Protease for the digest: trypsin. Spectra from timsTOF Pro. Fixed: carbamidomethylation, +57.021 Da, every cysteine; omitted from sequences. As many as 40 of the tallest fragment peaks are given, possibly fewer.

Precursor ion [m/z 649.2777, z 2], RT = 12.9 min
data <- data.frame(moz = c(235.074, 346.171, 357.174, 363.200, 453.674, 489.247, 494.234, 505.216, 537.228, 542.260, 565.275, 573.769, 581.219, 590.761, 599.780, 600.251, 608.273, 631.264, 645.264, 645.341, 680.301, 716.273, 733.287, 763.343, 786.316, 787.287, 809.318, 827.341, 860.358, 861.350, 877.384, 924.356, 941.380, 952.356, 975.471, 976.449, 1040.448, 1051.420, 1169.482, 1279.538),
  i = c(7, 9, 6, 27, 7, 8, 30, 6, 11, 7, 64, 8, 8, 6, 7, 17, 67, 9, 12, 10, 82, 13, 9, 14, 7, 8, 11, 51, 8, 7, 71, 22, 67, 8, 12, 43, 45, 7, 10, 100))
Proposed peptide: QEVNM(ox)DAMSTR
ID confidence: 0.99
Mods: oxidation on M5; Elemental formula: C49H84N16O21S2; Bonds covered: 8 of 10; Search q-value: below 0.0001; Order not shown by the fragments: S9-R11
Identified fragments:
ion	m/z
y3-NH3	346.171
b3	357.174
y3	363.200
y4	494.234
y5	565.275
b5-H2O	600.251
y6	680.301
b6	733.287
y7-CH4SO	763.343
b7-H2O	786.316
b7-NH3	787.287
y7-H2O	809.318
y7	827.341
y8-CH4SO	877.384
y8-NH3	924.356
y8	941.380
y9-CH4SO	976.449
y9	1040.448
y10	1169.482